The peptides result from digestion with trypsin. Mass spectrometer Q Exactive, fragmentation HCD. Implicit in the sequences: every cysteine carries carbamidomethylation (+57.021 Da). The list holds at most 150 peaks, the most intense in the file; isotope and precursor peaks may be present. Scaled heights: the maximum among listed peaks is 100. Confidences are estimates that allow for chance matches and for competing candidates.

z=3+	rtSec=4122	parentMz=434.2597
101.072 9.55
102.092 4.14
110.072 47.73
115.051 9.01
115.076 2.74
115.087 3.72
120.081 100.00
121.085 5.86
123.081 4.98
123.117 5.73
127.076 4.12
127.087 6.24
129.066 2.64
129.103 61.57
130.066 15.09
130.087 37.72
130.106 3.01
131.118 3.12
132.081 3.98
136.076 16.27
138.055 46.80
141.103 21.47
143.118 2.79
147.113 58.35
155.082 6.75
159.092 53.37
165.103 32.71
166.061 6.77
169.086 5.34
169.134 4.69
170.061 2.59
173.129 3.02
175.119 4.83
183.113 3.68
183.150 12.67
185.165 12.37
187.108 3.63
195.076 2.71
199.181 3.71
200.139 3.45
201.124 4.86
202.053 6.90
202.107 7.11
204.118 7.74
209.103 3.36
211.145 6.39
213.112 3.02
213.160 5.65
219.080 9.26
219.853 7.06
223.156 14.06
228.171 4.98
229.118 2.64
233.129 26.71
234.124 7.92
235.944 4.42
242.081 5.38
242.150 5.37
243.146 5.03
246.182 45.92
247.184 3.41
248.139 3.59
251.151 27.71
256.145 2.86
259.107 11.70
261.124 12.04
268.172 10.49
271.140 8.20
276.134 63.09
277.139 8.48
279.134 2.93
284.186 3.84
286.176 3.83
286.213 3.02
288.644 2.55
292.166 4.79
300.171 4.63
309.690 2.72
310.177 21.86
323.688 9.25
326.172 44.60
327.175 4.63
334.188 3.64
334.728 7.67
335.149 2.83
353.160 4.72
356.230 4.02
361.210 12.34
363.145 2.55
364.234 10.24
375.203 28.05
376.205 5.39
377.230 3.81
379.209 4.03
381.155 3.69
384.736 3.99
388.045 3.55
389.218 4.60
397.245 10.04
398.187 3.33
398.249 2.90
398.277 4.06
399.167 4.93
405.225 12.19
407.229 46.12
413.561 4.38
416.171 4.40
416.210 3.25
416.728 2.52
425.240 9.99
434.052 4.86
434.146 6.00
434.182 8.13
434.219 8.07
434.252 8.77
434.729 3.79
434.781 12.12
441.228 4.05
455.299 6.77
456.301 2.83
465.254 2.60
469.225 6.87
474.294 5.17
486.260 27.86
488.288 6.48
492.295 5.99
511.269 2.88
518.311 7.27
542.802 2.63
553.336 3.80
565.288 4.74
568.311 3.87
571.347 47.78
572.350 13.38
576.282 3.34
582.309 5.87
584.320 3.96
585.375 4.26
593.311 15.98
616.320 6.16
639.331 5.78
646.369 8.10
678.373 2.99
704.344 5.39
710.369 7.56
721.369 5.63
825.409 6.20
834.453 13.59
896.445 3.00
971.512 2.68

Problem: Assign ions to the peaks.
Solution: 101.072: imm Q | 120.081: imm F | 121.085: imm F+i | 129.103: y1-H2O | 130.087: y1-NH3 | 130.106: y1-H2O+i | 147.113: y1 | 228.171: y2-H2O | 246.182: y2 | 247.184: y2+i | 248.139: a2 | 259.107: b2-NH3 | 276.134: b2 | 277.139: b2+i | 286.176: y5²⁺ | 326.172: internal PLD | 327.175: internal PLD+i | 361.210: y3 | 375.203: b3 | 376.205: b3+i | 425.240: internal PLDV | 455.299: internal VLK[+114.0429] | 456.301: internal VLK[+114.0429]+i | 474.294: y4 | 488.288: b4 | 553.336: y5-H2O | 568.311: internal K[+114.0429]PLD | 571.347: y5 | 572.350: y5+i

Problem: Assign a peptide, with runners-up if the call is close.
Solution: FQVLK[+114.0429]PLDVK (firm)

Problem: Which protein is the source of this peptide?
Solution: Trafficking protein particle complex subunit 13 (TRAPPC13, A5PLN9), residues 166 to 175.

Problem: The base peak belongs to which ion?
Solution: m/z 120.081, ion imm F, the immonium ion of phenylalanine.

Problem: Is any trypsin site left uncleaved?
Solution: None present.

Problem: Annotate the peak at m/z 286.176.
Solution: At m/z 286.176 the ion is y5²⁺, which denotes the last 5 residues (PLDVK), charge 2+.